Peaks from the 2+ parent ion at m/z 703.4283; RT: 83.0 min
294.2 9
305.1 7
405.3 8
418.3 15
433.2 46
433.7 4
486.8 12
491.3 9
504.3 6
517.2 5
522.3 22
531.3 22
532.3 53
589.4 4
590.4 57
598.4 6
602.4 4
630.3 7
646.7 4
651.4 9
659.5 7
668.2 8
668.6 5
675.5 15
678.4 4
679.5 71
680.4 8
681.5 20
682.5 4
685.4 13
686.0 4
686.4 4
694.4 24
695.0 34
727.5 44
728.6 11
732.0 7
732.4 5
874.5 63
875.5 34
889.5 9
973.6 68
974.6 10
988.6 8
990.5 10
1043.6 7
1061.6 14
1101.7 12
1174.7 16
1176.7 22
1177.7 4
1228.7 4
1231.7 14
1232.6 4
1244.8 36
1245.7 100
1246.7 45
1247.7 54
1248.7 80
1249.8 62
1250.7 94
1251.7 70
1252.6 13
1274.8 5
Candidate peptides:
#1 [TMTpro]-QVFPLTALGR [confident]
Mods: a TMTpro tag on the N-terminus; Theoretical neutral mass: 1404.8414 Da; Mass error: +0.5 ppm; Observed mass: 1404.842 Da; Order not shown by the fragments: P4-L5
Peak annotations:
679.5 → b3+
973.6 → y9+
874.5 → y8+
532.3 → b2+
433.2 → b1+
727.5 → y7+
875.5 → y8+ 13C
694.4 → prec-H2O++
1174.7 → b8+
1061.6 → b7+
1231.7 → b9+
728.6 → y7+ 13C
990.5 → b6+
974.6 → y9+ 13C
651.4 → a3+
889.5 → b5+
680.4 → b3+ 13C
405.3 → a1+
1043.6 → b7-H2O+
504.3 → a2+
517.2 → y5+
1232.6 → b9+ 13C

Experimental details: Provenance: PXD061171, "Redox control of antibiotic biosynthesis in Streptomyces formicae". The sample originates from Streptomyces formicae. Sample conditions: material: whole-cell biomass; medium: SFM agar; time: 5 days growth. The digest was prepared with trypsin. The mass spectrometer used was Orbitrap Eclipse, with CID as the fragmentation method. Fragments were measured at unit resolution, so match them within 0.5 m/z.